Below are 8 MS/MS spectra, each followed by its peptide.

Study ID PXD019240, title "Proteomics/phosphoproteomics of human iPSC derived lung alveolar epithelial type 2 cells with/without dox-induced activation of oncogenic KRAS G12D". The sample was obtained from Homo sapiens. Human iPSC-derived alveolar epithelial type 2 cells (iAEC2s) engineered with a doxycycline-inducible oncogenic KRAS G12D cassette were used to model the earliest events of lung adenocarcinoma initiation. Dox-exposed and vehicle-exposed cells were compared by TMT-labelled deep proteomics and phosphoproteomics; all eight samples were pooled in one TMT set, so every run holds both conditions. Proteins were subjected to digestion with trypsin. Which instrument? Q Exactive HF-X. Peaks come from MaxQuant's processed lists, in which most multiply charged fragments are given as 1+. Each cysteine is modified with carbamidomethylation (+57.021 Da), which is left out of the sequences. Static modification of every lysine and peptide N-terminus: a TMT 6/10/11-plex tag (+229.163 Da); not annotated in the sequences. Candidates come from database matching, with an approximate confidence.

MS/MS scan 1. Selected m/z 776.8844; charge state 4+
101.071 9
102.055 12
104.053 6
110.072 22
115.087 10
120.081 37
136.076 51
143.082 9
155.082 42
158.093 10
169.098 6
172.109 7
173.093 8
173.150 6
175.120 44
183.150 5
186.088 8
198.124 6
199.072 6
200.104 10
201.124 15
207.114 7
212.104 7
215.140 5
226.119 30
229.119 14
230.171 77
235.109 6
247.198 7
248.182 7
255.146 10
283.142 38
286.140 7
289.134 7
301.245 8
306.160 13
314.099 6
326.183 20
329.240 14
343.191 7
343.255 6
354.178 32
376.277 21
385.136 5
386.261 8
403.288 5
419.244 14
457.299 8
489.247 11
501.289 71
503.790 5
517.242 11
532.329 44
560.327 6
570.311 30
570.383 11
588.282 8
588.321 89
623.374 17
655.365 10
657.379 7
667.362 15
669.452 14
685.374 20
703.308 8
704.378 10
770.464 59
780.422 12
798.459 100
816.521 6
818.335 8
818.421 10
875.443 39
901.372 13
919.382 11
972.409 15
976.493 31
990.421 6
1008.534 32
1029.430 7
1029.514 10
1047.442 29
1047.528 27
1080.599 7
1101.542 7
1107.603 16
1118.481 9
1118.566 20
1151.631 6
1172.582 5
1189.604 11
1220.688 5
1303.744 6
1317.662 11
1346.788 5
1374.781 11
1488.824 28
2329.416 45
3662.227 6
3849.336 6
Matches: {"VGDSPIPGAGAYADDTAGAAAATGNGDILMR": "99%"}
Mods: only the fixed ones; Formula: C128[13C]4H211N36[15N]O47S; Source protein: N(4)-(beta-N-acetylglucosaminyl)-L-asparaginase (AGA, P20933)
Fragment assignments:
- 798.459: b6
- 588.321: b4
- 230.171: whole tag
- 501.289: b3
- 770.464: a6
- 136.076: imm Y
- 175.120: y1
- 532.329: y4
- 155.082: int(PG)
- 875.443: y8
- 283.142: int(PGAG)
- 354.178: int(PGAGA)
- 976.493: y9
- 226.119: int(PGA)
- 570.311: b4-H2O
- 1047.528: y10
- 685.374: b5
- 1118.566: y11
- 667.362: b5-H2O
- 201.124: int(DI-CO)
- 329.240: b1
- 229.119: int(DI)
- 419.244: y3
- 306.160: y2
- 1189.604: y12
- 517.242: int(PGAGAY)
- 1317.662: y14
- 115.087: int(AA-CO)
- 818.421: y7
- 158.093: y1-NH3
- 200.104: int(AGA)
- 1029.514: y10-H2O
- 704.378: y6
- 143.082: int(AA)
- 301.245: a1
- 173.093: int(TA)
- 186.088: int(GAG)
- 386.261: b2
- 657.379: a5
- 1101.542: y11-NH3
- 289.134: y2-NH3
- 207.114: int(AY-CO)
- 286.140: int(GDI)
- 1080.599: b10
- 560.327: a4
- 235.109: int(AY)
- 1151.631: b11
- 104.053: imm M
- 1172.582: y12-NH3

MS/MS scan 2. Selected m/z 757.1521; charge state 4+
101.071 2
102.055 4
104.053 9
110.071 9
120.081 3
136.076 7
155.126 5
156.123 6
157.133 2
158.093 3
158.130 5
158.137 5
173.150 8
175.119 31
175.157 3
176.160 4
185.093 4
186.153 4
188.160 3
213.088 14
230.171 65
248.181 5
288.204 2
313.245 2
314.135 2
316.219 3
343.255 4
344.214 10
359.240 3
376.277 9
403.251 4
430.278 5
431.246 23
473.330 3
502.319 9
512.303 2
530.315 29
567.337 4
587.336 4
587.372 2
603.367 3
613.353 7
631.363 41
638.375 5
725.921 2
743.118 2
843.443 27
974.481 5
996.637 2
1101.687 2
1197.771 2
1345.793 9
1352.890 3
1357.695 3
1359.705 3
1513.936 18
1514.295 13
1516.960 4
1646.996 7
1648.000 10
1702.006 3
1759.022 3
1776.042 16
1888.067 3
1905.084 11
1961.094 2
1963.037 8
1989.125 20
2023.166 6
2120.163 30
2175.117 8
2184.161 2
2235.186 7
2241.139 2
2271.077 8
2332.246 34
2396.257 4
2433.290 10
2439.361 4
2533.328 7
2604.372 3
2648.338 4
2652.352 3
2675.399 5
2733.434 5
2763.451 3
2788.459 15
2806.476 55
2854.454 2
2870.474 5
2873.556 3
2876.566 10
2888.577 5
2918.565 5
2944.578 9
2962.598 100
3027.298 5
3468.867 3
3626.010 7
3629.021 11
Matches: {"NSVTPDMM(ox)EEMYKKAHAAIR": "90%", "NSVTPDM(ox)MEEMYKKAHAAIR": "5%"}
Positional isomers that this scan does not fully resolve.
Mods: oxidation on M8; Formula: C122[13C]12H220N31[15N]3O38S3; Source protein: Large ribosomal subunit protein uL18 (RPL5, P46777)
Fragment assignments, assuming the first:
- 230.171: whole tag
- 631.363: b4
- 175.119: y1
- 530.315: b3
- 843.443: b6
- 431.246: b2
- 1776.042: y11
- 1905.084: y12
- 344.214: b1
- 1648.000: y10 isotope
- 104.053: imm M
- 502.319: a3
- 110.071: imm H
- 1646.996: y10
- 136.076: imm Y
- 613.353: b4-H2O
- 974.481: b7
- 430.278: y4
- 638.375: y6
- 567.337: y5
- 403.251: a2
- 102.055: imm E
- 1352.890: y8
- 603.367: a4
- 359.240: y3
- 1759.022: y11-NH3
- 1888.067: y12-NH3
- 316.219: a1
- 158.093: y1-NH3
- 288.204: y2
- 512.303: b3-H2O
- 314.135: int(TPD)

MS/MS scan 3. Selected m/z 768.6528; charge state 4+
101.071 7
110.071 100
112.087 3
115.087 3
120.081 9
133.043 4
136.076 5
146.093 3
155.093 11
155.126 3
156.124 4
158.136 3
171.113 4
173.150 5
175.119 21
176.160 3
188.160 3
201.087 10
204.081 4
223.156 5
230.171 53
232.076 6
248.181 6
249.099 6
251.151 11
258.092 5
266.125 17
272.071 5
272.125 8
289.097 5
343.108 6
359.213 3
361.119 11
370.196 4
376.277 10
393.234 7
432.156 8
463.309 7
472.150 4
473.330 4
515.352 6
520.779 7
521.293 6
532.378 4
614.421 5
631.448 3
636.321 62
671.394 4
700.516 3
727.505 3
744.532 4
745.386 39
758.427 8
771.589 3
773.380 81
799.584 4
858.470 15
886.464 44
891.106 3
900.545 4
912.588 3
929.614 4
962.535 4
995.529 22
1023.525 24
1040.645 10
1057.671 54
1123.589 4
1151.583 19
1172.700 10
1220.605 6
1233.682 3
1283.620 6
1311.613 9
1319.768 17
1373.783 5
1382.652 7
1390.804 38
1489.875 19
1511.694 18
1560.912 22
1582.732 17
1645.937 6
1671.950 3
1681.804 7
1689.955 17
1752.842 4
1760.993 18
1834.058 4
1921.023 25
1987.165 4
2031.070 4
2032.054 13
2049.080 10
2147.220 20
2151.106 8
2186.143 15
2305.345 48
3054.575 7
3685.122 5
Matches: {"YQDHLHQCAEAVAFDQNALVKR": "99%"}
Mods: only the fixed ones; Formula: C129[13C]8H213N37[15N]2O39S; Source protein: BLOC-1-related complex subunit 5 (BORCS5, Q969J3)
Fragment assignments:
- 110.071: imm H
- 773.380: b4
- 636.321: b3
- 1057.671: y7
- 230.171: whole tag
- 886.464: b5
- 745.386: a4
- 1390.804: y10
- 1921.023: y15
- 1023.525: b6
- 995.529: a6
- 1560.912: y12
- 175.119: y1
- 1151.583: b7
- 1489.875: y11
- 1760.993: y14
- 1511.694: b10
- 1689.955: y13
- 1319.768: y9
- 1582.732: b11
- 266.125: int(HQ)
- 2186.143: y17
- 858.470: a5
- 2032.054: y16-NH3
- 361.119: int(CAE)
- 251.151: int(HL)
- 2049.080: y16
- 1172.700: y8
- 1040.645: y7-NH3
- 201.087: int(AE)
- 120.081: imm F
- 1311.613: b8
- 272.125: int(AEA)
- 432.156: int(CAEA)
- 101.071: imm Q
- 393.234: b1
- 1382.652: b9
- 1681.804: b12
- 343.108: int(CAE-H2O)
- 1283.620: a8
- 521.293: b2
- 232.076: int(CA)
- 515.352: y2-NH3
- 289.097: int(QC)
- 223.156: int(HL-CO)
- 136.076: imm Y
- 1373.783: y10-NH3
- 614.421: y3-NH3
- 1123.589: a7
- 1752.842: b13
- 532.378: y2
- 2031.070: y16-H2O
- 171.113: int(AV)
- 929.614: y6
- 204.081: int(CA-CO)
- 133.043: imm C(cam)
- 744.532: y4
- 1671.950: y13-H2O
- 727.505: y4-NH3
- 112.087: imm R-NH3
- 631.448: y3
- 912.588: y6-NH3

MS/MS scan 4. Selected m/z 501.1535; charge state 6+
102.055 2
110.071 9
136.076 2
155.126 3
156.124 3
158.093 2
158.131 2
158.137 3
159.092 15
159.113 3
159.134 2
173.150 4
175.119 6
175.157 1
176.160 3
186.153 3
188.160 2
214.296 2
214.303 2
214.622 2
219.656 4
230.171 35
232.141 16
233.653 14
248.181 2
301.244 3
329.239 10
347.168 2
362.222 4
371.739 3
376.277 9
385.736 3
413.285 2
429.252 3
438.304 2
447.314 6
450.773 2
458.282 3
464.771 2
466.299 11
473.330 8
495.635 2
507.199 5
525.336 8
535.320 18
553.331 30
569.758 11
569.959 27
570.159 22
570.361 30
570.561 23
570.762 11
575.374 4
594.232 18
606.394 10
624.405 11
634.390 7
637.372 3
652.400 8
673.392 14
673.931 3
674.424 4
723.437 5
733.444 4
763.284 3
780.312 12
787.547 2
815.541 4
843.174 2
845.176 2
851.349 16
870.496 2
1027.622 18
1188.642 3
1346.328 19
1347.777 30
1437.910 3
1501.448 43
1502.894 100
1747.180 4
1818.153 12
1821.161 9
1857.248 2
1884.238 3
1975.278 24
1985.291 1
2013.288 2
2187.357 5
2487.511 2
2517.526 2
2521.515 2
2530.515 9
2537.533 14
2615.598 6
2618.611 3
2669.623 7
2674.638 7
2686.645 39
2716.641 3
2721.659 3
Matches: {"VEKPDTKEKKPEAK": "90%"}
Mods: only the fixed ones; Formula: C119[13C]24H243N25[15N]6O36; Source protein: Large ribosomal subunit protein eL6 (RPL6, Q02878)
Fragment assignments:
- 1501.448: parent 2+
- 230.171: whole tag
- 1975.278: y9
- 1027.622: b5
- 329.239: b1
- 376.277: y1
- 447.314: y2
- 2187.357: y11
- 815.541: b3
- 458.282: b2
- 301.244: a1
- 102.055: imm E
- 787.547: a3

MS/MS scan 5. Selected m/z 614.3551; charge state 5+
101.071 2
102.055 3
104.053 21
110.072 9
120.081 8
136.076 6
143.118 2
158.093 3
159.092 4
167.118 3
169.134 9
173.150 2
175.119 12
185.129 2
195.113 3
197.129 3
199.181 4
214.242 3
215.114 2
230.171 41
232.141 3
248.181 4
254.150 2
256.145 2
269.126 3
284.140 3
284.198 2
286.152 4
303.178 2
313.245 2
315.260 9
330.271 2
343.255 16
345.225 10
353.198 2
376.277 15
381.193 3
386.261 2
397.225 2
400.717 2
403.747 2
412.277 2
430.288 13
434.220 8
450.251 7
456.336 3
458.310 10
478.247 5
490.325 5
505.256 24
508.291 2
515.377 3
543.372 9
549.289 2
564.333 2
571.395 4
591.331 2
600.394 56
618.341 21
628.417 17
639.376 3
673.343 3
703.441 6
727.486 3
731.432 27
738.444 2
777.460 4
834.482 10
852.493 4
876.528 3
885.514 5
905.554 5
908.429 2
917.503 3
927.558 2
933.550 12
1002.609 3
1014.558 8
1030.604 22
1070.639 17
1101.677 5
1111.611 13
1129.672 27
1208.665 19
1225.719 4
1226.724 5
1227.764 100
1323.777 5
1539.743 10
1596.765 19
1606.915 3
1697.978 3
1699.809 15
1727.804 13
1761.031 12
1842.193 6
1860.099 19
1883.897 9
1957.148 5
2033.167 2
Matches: {"ISLGMPVGPNAHKVPPPWLIAMQR": "99%"}
Mods: only the fixed ones; Formula: C136[13C]8H233N35[15N]2O32S2; Source protein: Splicing factor 3B subunit 2 (SF3B2, Q13435)
Fragment assignments:
- 600.394: b4
- 230.171: whole tag
- 731.432: b5
- 505.256: y4
- 104.053: imm M
- 618.341: y5
- 1208.665: y10
- 1860.099: b14
- 343.255: b1
- 1111.611: y9
- 430.288: b2
- 175.119: y1
- 1761.031: b13
- 110.072: imm H
- 543.372: b3
- 315.260: a1
- 1014.558: y8
- 434.220: y3
- 703.441: a5
- 478.247: int(PPPW)
- 1957.148: b15
- 286.152: y2-NH3
- 1225.719: b19 2+
- 777.460: int(PNAHK)
- 159.092: imm W
- 515.377: a3
- 158.093: y1-NH3
- 381.193: int(PPW)
- 876.528: int(PNAHKV)
- 269.126: int(GPN)
- 917.503: y7
- 927.558: b7
- 254.150: int(PVG)
- 591.331: int(PPPWL)
- 303.178: y2
- 101.071: imm Q
- 412.277: b2-H2O
- 397.225: int(PWL)

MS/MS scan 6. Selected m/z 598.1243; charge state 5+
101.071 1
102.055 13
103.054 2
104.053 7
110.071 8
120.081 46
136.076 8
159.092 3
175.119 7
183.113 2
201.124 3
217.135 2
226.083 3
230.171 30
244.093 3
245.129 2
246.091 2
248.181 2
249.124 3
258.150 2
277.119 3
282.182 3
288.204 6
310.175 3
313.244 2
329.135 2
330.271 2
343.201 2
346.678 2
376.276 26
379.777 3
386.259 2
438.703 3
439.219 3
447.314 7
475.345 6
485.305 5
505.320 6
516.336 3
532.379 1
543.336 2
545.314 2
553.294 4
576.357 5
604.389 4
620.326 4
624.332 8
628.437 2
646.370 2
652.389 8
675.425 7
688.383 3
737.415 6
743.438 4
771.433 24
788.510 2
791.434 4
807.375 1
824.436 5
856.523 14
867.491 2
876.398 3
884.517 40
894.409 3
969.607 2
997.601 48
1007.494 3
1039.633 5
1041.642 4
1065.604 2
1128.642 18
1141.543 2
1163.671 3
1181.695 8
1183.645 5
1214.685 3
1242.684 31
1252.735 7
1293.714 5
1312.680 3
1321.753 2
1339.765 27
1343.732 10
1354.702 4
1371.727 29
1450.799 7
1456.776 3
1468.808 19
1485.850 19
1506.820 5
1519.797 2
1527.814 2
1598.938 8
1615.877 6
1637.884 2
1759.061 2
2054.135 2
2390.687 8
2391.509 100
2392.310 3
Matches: {"RGEAQLLMNEFESAKGDFEK": "99%"}
Mods: only the fixed ones; Formula: C123[13C]12H215N30[15N]3O40S; Source protein: Peptidyl-prolyl cis-trans isomerase FKBP5 (FKBP5, Q13451)
Fragment assignments:
- 997.601: b7
- 120.081: imm F
- 884.517: b6
- 1242.684: b9
- 230.171: whole tag
- 1371.727: b10
- 1339.765: y8
- 376.276: y1
- 771.433: b5
- 1468.808: y9
- 1128.642: b8
- 856.523: a6
- 102.055: imm E
- 1343.732: a10
- 1181.695: y6
- 652.389: y3
- 1252.735: y7
- 1450.799: y9-H2O
- 104.053: imm M
- 505.320: y2
- 1615.877: y10
- 824.436: y5
- 620.326: y12 3+
- 743.438: a5
- 1354.702: b10-NH3
- 277.119: int(EF)
- 226.083: int(NE-H2O)
- 249.124: int(EF-CO)
- 244.093: int(NE)
- 1214.685: a9
- 516.336: int(SAK)
- 969.607: a7
- 867.491: b6-NH3
- 246.091: int(MN)
- 1321.753: y8-H2O
- 101.071: imm Q

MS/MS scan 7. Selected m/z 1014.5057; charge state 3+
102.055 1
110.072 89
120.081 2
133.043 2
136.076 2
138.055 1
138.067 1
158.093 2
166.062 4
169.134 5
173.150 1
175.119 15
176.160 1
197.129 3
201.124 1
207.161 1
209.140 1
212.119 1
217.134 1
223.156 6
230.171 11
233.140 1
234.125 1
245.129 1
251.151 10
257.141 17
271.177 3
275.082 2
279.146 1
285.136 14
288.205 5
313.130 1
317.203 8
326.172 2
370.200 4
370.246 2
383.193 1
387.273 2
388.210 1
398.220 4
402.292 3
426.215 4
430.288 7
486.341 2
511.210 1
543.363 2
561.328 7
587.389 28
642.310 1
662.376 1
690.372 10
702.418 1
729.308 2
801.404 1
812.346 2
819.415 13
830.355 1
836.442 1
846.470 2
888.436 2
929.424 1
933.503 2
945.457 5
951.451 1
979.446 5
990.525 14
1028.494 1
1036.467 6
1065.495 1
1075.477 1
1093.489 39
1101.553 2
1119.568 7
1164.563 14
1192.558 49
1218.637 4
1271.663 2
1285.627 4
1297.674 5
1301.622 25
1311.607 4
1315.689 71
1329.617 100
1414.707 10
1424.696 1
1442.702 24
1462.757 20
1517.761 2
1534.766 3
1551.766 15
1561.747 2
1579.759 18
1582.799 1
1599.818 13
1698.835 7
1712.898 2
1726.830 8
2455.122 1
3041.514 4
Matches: {"SIMEECGGVHIHFPVEGSGSDTVVIR": "99%"}
Mods: only the fixed ones; Formula: C128[13C]4H210N35[15N]O42S2; Source protein: Vigilin (HDLBP, Q00341)
Fragment assignments:
- 1329.617: b10
- 110.072: imm H
- 1315.689: y13
- 1192.558: b9
- 1093.489: b8
- 587.389: y5
- 1301.622: a10
- 1442.702: b11
- 1462.757: y14
- 1579.759: b12
- 257.141: int(HF-CO)
- 1551.766: a12
- 175.119: y1
- 990.525: y10
- 1164.563: a9
- 285.136: int(HF)
- 1599.818: y15
- 819.415: b5
- 230.171: whole tag
- 1414.707: a11
- 690.372: b4
- 251.151: int(HI)
- 317.203: b1
- 1726.830: b13
- 430.288: b2
- 1119.568: y11
- 1698.835: a13
- 561.328: b3
- 223.156: int(HI-CO)
- 1036.467: b7
- 979.446: b6
- 1297.674: y13-H2O
- 288.205: y2
- 169.134: int(PV-CO)
- 3041.514: parent
- 1311.607: b10-H2O
- 398.220: int(IHF)
- 1218.637: y12
- 402.292: a2
- 271.177: y2-NH3
- 197.129: int(PV)
- 846.470: y8
- 387.273: y3
- 326.172: int(PVE)
- 486.341: y4
- 1561.747: b12-H2O
- 933.503: y9
- 1712.898: y16
- 1101.553: y11-H2O
- 158.093: y1-NH3
- 275.082: int(CGG)
- 370.246: y3-NH3
- 133.043: imm C(cam)
- 120.081: imm F
- 1065.495: a8
- 662.376: a4
- 801.404: b5-H2O
- 951.451: a6
- 201.124: int(TV)
- 1075.477: b8-H2O
- 1582.799: y15-NH3
- 702.418: y6
- 245.129: int(FP)
- 383.193: int(PVEG)
- 102.055: imm E
- 1424.696: b11-H2O
- 388.210: int(HIH)
- 2455.122: b21
- 217.134: int(FP-CO)

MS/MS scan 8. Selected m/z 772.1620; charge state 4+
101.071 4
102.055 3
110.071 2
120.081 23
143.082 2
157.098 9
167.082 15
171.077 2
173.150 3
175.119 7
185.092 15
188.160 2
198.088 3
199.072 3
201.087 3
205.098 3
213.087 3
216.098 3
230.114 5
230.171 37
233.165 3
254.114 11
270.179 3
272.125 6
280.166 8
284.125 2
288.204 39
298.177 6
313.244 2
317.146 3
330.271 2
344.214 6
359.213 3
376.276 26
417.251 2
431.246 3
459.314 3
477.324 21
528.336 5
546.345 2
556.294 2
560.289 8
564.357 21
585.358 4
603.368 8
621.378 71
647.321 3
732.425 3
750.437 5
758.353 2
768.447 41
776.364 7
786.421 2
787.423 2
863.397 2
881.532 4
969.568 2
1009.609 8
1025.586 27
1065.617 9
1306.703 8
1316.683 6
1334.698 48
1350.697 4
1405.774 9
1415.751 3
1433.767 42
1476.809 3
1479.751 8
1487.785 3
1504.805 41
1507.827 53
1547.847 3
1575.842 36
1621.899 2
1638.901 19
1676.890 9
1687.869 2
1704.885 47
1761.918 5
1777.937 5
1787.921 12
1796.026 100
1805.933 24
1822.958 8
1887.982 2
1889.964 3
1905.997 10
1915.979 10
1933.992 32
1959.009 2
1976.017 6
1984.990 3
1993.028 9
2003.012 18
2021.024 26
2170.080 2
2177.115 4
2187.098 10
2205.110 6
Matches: {"NSESESNKVAAETQSPSLFGSTK": "99%"}
Mods: only the fixed ones; Formula: C123[13C]12H220N31[15N]3O47; Source protein: Nuclear pore complex protein Nup50 (NUP50, Q9UKX7)
Fragment assignments:
- 621.378: y4
- 1334.698: b8
- 1704.885: b12
- 1433.767: b9
- 1504.805: b10
- 768.447: y5
- 230.171: whole tag
- 1575.842: b11
- 1933.992: b14
- 2021.024: b15
- 376.276: y1
- 1805.933: b13
- 120.081: imm F
- 564.357: y3
- 477.324: y2
- 2003.012: b15-H2O
- 185.092: int(SP)
- 167.082: int(SP-H2O)
- 1787.921: b13-H2O
- 254.114: int(AAE-H2O)
- 2187.098: b17-H2O
- 1905.997: a14
- 1915.979: b14-H2O
- 1676.890: a12
- 1065.617: y8
- 1993.028: a15
- 1405.774: a9
- 157.098: int(SP-CO)
- 280.166: int(PSL-H2O)
- 1306.703: a8
- 560.289: b3
- 603.368: y4-H2O
- 776.364: b5
- 2205.110: b17
- 298.177: int(PSL)
- 272.125: int(AAE)
- 344.214: b1
- 1316.683: b8-H2O
- 1777.937: a13
- 750.437: y5-H2O
- 230.114: int(TQ)
- 881.532: y6
- 2177.115: a17
- 101.071: imm Q
- 1547.847: a11
- 1415.751: b9-H2O
- 1476.809: a10
- 647.321: b4
- 205.098: int(FG)
- 102.055: imm E
- 431.246: b2
- 317.146: int(TQS)
- 216.098: int(QS)
- 1487.785: b10-NH3
- 198.088: int(QS-H2O)
- 459.314: y2-H2O
- 201.087: int(AE)
- 1687.869: b12-NH3
- 863.397: b6
- 143.082: int(AA)
- 758.353: b5-H2O
- 546.345: y3-H2O